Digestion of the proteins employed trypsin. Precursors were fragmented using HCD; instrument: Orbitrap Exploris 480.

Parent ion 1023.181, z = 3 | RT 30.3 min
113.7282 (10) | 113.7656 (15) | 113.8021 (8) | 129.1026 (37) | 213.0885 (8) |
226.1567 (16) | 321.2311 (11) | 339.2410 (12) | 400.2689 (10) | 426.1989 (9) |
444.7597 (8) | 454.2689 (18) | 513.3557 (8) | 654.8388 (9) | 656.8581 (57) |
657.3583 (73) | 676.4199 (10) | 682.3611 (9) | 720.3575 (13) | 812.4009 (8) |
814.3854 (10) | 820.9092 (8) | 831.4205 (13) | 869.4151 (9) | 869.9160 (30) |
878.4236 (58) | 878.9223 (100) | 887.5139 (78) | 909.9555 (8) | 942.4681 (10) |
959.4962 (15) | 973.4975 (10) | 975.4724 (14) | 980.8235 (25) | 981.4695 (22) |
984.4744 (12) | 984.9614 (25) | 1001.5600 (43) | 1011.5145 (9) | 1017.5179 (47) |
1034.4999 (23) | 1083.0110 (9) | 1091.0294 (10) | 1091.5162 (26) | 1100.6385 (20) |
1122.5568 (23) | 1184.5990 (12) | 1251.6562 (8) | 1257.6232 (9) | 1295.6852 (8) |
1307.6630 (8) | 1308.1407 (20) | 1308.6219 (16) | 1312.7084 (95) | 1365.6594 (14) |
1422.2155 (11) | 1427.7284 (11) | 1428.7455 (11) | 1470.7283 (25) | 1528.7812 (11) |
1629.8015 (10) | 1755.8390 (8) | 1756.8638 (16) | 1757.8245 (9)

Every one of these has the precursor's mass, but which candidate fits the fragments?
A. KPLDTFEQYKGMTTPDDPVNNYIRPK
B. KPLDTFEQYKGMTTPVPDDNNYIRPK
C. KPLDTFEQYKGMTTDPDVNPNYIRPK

C.

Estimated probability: 99%
Labelled peaks: {"y1-H2O": 129.1026, "int(DP)": 213.0885, "b2": 226.1567, "b3-H2O": 321.2311, "b3": 339.2410, "y3": 400.2689, "int(PDVN)": 426.1989, "b4": 454.2689, "y4": 513.3557, "y11^2": 656.8581, "y11^2 M+1": 657.3583, "y5": 676.4199, "b14-NH3^2": 812.4009, "b14^2": 820.9092, "b7": 831.4205, "b15-H2O^2": 869.4151, "b15-NH3^2": 869.9160, "b15^2": 878.4236, "b15^2 M+1": 878.9223, "y7": 887.5139, "b8-NH3": 942.4681, "b8": 959.4962, "y17^2": 973.4975, "b17^2": 984.4744, "y8": 1001.5600, "precursor-NH3^3": 1017.5179, "b19^2": 1091.0294, "y9": 1100.6385, "b9": 1122.5568, "y11-NH3": 1295.6852, "b11": 1307.6630, "y11": 1312.7084, "y12": 1427.7284, "y13": 1528.7812, "b15": 1755.8390}